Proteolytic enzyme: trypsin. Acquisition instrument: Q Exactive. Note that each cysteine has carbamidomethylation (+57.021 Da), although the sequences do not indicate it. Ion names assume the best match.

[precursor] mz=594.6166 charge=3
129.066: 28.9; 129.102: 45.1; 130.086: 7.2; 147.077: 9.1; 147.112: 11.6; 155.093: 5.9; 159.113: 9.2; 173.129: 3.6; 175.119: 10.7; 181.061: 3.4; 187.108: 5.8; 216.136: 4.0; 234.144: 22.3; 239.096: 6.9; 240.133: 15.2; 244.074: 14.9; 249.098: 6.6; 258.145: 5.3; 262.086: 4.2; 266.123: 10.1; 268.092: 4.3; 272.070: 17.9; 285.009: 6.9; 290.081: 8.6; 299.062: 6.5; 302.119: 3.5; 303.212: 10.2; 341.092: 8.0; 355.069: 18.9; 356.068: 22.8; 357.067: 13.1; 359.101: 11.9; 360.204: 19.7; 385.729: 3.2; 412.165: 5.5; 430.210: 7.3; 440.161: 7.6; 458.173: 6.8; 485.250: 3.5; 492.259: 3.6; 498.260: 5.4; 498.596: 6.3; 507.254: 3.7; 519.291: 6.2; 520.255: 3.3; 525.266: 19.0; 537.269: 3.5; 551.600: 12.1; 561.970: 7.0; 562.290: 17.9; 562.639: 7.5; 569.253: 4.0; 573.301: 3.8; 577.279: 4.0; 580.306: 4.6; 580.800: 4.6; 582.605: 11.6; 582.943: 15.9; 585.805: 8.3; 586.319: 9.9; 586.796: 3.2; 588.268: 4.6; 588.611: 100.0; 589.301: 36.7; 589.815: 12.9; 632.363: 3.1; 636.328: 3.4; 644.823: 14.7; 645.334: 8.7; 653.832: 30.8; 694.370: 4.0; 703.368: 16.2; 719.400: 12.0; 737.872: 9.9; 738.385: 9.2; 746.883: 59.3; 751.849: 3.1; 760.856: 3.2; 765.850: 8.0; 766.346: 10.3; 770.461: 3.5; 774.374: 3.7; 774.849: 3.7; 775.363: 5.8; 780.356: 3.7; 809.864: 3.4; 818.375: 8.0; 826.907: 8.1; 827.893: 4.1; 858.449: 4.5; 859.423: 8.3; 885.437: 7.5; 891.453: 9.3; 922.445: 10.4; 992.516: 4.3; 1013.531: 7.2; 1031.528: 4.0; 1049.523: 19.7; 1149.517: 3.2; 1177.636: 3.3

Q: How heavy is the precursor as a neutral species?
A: In daltons, 1780.828, from (m/z − 1.00728) × 3.

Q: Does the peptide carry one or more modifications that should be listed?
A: No reportable modification.

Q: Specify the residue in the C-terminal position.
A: Lysine, K.

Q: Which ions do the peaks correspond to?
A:
y1 +K: 147.112
y2 +S: 234.144
y4 +RE: 519.291
y5 +L: 632.363
y6 +S: 719.400
y6(2+): 360.204
y8 +GD: 891.453
y9 +T: 992.516
y10 +G: 1049.523
y10(2+): 525.266
y11 +K: 1177.636
y12(2+) +E: 653.832
y13(2+) +V: 703.368
y14(2+) +S: 746.883
y14(3+): 498.260
y15(2+) +C: 826.907
y15(3+): 551.600
b2 +EC: 290.081
b14(2+): 774.849
b15(2+) +S: 818.375
y1-H2O: 129.102
y1-NH3: 130.086
y2-H2O: 216.136
y10-H2O: 1031.528
y11-H2O(2+): 580.306
y11-NH3(2+): 580.800
y12-H2O(2+): 644.823
y13-H2O(2+): 694.370
y14-H2O(2+): 737.872
b2-H2O: 272.070
b3-H2O: 359.101
b4-H2O: 458.173
b14-H2O(2+): 765.850
b14-NH3(2+): 766.346
b15-NH3(2+): 809.864
a2: 262.086
precursor-H2O(3+): 588.611
internal SV-CO: 159.113
internal SV: 187.108
internal EK-H2O: 240.133
internal EK: 258.145
y14(3+) M+1: 498.596

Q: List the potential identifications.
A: ECSVEKGTGDSLRESK (99%)